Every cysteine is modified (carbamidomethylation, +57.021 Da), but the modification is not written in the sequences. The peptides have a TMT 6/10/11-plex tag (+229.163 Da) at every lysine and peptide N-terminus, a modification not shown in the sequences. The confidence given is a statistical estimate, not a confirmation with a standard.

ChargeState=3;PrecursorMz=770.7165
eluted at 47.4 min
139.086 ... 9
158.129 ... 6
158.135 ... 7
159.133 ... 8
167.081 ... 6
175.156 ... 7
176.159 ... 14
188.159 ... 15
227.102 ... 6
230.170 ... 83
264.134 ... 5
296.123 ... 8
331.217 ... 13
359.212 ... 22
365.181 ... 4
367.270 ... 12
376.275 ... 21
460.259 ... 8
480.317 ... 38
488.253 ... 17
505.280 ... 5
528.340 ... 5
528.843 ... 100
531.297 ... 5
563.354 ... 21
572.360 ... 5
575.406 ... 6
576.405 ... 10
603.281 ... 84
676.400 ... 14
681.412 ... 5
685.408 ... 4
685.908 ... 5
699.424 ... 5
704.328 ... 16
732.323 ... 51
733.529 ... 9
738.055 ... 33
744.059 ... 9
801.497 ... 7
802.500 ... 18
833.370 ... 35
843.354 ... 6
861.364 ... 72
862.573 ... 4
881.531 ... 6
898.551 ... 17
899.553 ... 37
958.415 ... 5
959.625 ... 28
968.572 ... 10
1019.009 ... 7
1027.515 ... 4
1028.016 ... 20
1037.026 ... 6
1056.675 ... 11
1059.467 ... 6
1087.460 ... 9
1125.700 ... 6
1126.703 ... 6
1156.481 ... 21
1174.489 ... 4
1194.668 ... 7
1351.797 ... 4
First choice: EEDEEPES(+79.97)PPEKK 99%
Mods: phosphorylation on S8 | Elemental formula: C88[13C]12H160N18[15N]3O38P | Mass error: -0.3 ppm | Protein match: Nuclear ubiquitous casein and cyclin-dependent kinase substrate 1 (NUCKS1, Q9H1E3) | Location: 207-219 | Protein's organism: Homo sapiens | Neutral mass: 2309.128 Da | Stretches of unproven order: none
Peak labels: 528.843 y5^2, 603.281 b3, 230.170 cleaved tag, 861.364 b5, 732.323 b4, 480.317 y4^2, 833.370 a5, 738.055 precursor-H3PO4^3, 959.625 y4, 359.212 b1, 1156.481 b8-H3PO4, 563.354 y6-H3PO4^2, 376.275 y1, 488.253 b2, 704.328 a4, 676.400 y8-H3PO4^2, 331.217 a1, 367.270 y2^2, 1056.675 y5, 733.529 y2, 1087.460 b7, 460.259 a2, 227.102 int EP, 1126.703 y6-H3PO4 isotope, 1125.700 y6-H3PO4, 1059.467 a7, 843.354 b5-H2O, 958.415 b6, 681.412 int PPEK, 1351.797 y8-H3PO4, 862.573 y3

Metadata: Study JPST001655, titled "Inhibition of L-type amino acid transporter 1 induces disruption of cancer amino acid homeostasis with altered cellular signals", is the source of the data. Species sampled: Homo sapiens. Experimental condition: material: biliary tract cancer cells; strain: KKU-100; time: 30 min; extract: Fe(III)-IMAC phosphopeptide enrichment. Protease: trypsin. The instrument was Q Exactive.